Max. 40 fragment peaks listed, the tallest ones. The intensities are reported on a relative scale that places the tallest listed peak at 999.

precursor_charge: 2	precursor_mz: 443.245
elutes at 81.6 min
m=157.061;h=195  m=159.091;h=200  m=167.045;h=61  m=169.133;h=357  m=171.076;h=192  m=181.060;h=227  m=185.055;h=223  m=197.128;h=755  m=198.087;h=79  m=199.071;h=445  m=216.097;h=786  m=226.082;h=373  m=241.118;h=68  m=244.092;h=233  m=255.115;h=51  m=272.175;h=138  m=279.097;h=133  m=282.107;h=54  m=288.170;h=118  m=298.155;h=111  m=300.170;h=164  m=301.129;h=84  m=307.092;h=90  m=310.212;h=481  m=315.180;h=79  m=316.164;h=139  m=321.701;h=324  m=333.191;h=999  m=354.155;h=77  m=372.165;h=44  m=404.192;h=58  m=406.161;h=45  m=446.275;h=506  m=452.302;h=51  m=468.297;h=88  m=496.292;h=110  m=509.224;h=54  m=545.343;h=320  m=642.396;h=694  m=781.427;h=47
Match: NEPVIWK
Est. probability: 99%
Theoretical neutral mass: 884.4756 Da; Cleavages seen: 4 of 6; Species: Pseudomonas aeruginosa; Observed mass: 884.475 Da
Peak assignments:
159.091 W immonium
169.133 PV-CO internal
197.128 PV internal
216.097 a2+
226.082 b2-H2O+
244.092 b2+
272.175 IW-CO internal
300.170 IW internal
310.212 PVI internal
315.180 y2-H2O+
316.164 y2-NH3+
321.701 y5++
333.191 y2+
446.275 y3+
496.292 PVIW internal
545.343 y4+
642.396 y5+

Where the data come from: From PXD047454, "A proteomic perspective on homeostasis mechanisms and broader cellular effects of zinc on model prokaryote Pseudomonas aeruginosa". Origin (species): Pseudomonas aeruginosa PAO1. Experimental condition: material: cells; medium: M9 minimal medium; time: 16 h (mid-log phase). For digestion, trypsin was used. The instrument in this experiment was Q Exactive.